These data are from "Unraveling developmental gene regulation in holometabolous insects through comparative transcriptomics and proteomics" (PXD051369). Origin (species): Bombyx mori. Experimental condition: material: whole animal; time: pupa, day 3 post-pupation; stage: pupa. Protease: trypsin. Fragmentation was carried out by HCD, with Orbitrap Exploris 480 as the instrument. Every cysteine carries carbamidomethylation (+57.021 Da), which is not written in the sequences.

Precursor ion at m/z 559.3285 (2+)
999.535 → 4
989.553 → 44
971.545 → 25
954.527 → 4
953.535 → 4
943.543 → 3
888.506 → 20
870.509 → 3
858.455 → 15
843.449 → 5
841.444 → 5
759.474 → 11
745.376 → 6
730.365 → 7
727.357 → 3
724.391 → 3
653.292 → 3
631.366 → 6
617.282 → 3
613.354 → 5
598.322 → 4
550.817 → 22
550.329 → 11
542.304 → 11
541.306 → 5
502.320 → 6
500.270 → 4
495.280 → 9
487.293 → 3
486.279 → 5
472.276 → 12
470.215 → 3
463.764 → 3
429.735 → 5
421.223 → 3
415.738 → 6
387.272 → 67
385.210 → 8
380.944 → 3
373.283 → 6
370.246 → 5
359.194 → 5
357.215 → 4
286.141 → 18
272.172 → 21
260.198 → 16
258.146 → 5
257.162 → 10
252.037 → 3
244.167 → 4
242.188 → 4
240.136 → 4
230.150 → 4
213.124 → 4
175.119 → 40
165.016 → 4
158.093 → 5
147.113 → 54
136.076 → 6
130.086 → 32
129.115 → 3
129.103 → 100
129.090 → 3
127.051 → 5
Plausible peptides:
  KTEKEELLK [confident]
Modified residues: none | Elemental formula: C49H88N12O17 | Monoisotopic mass: 1116.6390 Da | Error: +3.0 ppm | Explained intensity: 62% | Species: Bombyx mori | Observed mass: 1116.642 Da
Ion assignments: 129.103 (y1-H2O), 147.113 (y1), 989.553 (y8), 130.086 (y1-NH3), 971.545 (b8), 550.817 (precursor-NH3++), 888.506 (y7), 260.198 (y2), 858.455 (b7), 550.329 (precursor-H2O++), 759.474 (y6), 495.280 (y8++), 745.376 (b6), 373.283 (y3), 502.320 (y4), 631.366 (y5), 841.444 (b7-NH3), 258.146 (internal EK), 429.735 (b7++), 613.354 (y5-H2O), 359.194 (b3), 486.279 (b8++), 954.527 (b8-NH3), 230.150 (b2), 953.535 (b8-H2O), 240.136 (internal EK-H2O), 598.322 (b5-H2O), 500.270 (internal KEEL), 213.124 (b2-NH3), 242.188 (y2-H2O), 487.293 (b4), 421.223 (b7-NH3++), 870.509 (y7-H2O), 727.357 (b6-H2O), 943.543 (a8)